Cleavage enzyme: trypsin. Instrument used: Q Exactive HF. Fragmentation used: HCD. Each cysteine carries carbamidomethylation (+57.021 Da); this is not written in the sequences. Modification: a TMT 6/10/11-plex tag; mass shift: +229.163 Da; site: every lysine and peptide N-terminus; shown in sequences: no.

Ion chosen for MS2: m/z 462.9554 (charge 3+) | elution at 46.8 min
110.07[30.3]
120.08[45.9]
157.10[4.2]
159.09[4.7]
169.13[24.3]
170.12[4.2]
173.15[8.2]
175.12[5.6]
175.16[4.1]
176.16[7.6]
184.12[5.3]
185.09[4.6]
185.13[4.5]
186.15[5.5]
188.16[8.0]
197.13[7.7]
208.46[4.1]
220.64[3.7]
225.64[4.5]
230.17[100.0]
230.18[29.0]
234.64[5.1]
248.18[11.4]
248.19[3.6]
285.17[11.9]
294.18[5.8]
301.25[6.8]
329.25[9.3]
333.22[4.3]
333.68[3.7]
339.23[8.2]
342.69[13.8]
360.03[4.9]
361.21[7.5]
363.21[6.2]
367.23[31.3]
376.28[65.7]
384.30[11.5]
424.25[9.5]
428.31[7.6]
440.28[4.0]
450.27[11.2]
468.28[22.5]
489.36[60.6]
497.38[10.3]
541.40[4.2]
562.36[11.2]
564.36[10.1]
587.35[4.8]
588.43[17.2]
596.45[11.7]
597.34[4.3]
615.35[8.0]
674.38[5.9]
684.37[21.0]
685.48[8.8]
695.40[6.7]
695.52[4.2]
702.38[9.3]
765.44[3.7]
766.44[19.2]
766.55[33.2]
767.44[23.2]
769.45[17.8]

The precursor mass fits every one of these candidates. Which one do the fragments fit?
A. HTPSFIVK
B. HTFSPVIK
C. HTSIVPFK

Which one? B, HTFSPVIK. Matched b and y ion counts: 6 for A, 10 for B and 5 for C.

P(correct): 99%
Annotated peaks:
- 110.07: imm(H)
- 120.08: imm(F)
- 157.10: int(SP-CO)
- 169.13: int(PV-CO)
- 184.12: b1(2+)
- 185.09: int(SP)
- 197.13: int(PV)
- 225.64: b2-H2O(2+)
- 230.17: tag ion
- 234.64: b2(2+)
- 339.23: a1
- 342.69: b4-H2O(2+)
- 367.23: b1
- 376.28: y1
- 440.28: a2
- 450.27: b2-H2O
- 468.28: b2
- 489.36: y2
- 587.35: a3
- 588.43: y3
- 597.34: b3-H2O
- 615.35: b3
- 674.38: a4
- 684.37: b4-H2O
- 685.48: y4
- 702.38: b4